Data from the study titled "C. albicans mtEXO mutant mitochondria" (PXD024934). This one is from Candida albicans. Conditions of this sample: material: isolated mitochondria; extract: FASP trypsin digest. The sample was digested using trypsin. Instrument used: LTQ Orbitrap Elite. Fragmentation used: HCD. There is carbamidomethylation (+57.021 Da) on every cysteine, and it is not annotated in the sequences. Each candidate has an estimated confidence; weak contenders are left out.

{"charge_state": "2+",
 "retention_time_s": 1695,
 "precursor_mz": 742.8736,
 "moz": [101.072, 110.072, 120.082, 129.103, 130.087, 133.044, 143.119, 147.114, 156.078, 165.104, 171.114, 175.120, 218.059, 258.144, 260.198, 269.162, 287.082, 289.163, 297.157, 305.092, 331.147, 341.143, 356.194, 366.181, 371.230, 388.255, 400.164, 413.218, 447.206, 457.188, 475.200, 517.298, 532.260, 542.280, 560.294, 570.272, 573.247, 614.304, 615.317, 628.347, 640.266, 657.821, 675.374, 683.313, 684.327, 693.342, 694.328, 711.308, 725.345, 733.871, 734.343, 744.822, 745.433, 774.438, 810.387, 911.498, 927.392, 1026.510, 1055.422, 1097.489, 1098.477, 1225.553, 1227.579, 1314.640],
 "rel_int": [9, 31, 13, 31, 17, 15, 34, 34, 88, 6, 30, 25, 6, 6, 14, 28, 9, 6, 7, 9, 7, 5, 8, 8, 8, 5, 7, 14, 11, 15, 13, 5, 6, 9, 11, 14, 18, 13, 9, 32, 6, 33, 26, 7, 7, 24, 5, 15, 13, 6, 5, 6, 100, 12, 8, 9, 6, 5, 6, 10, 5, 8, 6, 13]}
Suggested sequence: VASGGSDHVSAEQLK [near certain]
Mods: none | Molecular formula: C61H101N19O24 | Monoisotopic mass: 1483.7267 Da | Precursor mass error: +4.0 ppm | Share of listed intensity explained: 44% | Cleavages seen: 11 of 14 | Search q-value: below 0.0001 | Observed mass: 1483.733 Da
Peaks accounted for:
147.114  y1
143.119  a2
657.821  y13 2+
129.103  y1-H2O
110.072  H immonium
171.114  b2
675.374  y6
693.342  y14 2+
130.087  y1-NH3
711.308  b8
260.198  y2
1314.640  y13
614.304  y12 2+
774.438  y7
1097.489  b12
101.072  Q immonium
911.498  y8
371.230  y3-NH3
1225.553  b13
810.387  b9
683.313  a8
297.157  b4-H2O
684.327  y14-H2O 2+
1227.579  y12
733.871  parent-H2O 2+
258.144  b3
388.255  y3
1026.510  y9
517.298  y4